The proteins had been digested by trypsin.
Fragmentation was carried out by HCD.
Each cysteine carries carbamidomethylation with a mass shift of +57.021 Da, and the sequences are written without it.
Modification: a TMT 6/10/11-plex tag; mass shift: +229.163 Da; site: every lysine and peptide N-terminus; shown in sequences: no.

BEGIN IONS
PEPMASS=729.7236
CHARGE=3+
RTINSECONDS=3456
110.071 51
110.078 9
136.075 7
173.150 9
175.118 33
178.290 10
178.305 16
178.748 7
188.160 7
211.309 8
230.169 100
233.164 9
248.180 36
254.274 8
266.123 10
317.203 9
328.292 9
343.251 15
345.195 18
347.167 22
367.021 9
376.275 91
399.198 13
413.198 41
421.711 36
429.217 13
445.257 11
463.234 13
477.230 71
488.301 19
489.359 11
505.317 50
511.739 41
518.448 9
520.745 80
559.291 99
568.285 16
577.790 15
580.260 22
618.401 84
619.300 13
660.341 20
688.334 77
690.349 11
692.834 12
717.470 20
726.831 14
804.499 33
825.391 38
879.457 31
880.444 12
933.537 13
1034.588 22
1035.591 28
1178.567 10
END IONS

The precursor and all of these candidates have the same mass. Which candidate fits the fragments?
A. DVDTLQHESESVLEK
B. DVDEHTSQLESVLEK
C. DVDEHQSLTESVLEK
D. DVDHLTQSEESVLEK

C
Count the b and y ions that match: 9 for A, 11 for B, 14 for C and 8 for D.

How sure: 99%
Ions assigned: 110.07 is immonium H; 230.17 is intact tag; 266.12 is internal HQ; 317.20 is a1; 345.20 is b1; 376.28 is y1; 413.20 is b5(2+); 477.23 is b6(2+); 505.32 is y2; 511.74 is b7-18(2+); 520.75 is b7(2+); 559.29 is b3; 568.29 is b8-18(2+); 618.40 is y3; 619.30 is b9-17(2+); 660.34 is a4; 688.33 is b4; 717.47 is y4; 804.50 is y5; 825.39 is b5; 933.54 is y6; 1034.59 is y7; 1035.59 is y7 isotope